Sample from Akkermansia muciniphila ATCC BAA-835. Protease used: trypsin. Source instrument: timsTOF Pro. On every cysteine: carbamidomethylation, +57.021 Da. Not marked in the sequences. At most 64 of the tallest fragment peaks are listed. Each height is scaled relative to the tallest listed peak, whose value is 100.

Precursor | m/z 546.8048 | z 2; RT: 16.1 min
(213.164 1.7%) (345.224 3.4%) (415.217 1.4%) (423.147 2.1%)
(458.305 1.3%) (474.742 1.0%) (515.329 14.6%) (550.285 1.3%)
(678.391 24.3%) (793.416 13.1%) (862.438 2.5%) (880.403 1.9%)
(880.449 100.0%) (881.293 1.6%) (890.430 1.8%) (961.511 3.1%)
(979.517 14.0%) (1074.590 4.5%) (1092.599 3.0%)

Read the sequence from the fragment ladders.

The precursor has m/z 546.8048 and charge 2+, which gives a neutral mass of 1091.595 Da.

Take water plus a proton (19.018) as the start and read the y series from the C-terminus:
y(n) 345.224: +326.206 = a gap, not read here
y(n) 458.305: +113.081 = L/I
y(n) 515.329: +57.024 = G
y(n) 678.391: +163.062 = Y
y(n) 793.416: +115.025 = D
y(n) 880.449: +87.033 = S
y(n) 979.517: +99.068 = V
The gap from the last y ion to the whole peptide (MH+) is 113.09, which corresponds to L/I

That gives LVSDYGL[326.206 Da]; these steps do not settle the rest. I and L are not distinguished.

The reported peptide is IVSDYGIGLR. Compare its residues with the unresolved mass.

GLR weighs 326.207, for the gap of 326.206.
The whole peptide comes to 1091.598 Da, against 1091.595 measured.

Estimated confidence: 99%
Ions assigned: 345.224 y3+, 415.217 b4+, 423.147 internal SDYG, 458.305 y4+, 515.329 y5+, 678.391 y6+, 793.416 y7+, 862.438 y8-H2O+, 880.449 y8+, 961.511 y9-H2O+, 979.517 y9+, 1092.599 precursor+